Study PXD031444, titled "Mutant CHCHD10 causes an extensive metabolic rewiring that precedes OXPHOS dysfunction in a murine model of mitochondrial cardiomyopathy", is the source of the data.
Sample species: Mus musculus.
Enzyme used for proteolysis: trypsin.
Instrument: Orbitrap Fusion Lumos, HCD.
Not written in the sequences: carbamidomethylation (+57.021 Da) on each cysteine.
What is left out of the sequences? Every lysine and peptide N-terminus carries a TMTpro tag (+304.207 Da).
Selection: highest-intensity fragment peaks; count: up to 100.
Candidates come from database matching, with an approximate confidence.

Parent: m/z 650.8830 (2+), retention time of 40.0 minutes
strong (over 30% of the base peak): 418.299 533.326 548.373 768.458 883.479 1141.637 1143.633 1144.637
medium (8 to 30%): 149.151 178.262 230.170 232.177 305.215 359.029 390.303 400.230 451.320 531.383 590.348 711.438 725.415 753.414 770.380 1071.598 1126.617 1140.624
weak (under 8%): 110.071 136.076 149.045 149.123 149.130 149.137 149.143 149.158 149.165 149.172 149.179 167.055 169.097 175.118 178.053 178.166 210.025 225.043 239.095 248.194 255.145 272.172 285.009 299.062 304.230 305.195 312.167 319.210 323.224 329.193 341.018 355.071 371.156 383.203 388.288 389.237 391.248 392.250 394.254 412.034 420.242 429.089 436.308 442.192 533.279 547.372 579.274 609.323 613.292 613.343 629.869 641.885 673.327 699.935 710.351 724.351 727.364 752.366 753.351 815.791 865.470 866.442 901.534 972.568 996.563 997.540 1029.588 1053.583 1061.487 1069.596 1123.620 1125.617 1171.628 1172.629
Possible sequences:
#1 ILPGSEAGPR (confident)
Mods: only the fixed ones; Formula: C51[13C]7H98N14[15N]2O17; Backbone bonds with an ion: 7 of 9; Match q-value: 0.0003; Protein match: Endoglin (Eng, Q63961); Species: Mus musculus; Order not fixed by the main ion series: G4-E6
Peaks accounted for: 175.118 [y1], 255.145 [y2-17], 272.172 [y2], 305.215 [tag ion], 312.167 [y3-17], 329.193 [y3], 371.156 [internal-PGSE], 383.203 [y4-17], 390.303 [a1], 400.230 [y4], 418.299 [b1], 442.192 [internal-PGSEA], 531.383 [b2], 673.327 [y7], 752.366 [y8-18], 753.351 [y8-17], 770.380 [y8], 866.442 [y9-17], 901.534 [b6], 972.568 [b7], 1029.588 [b8]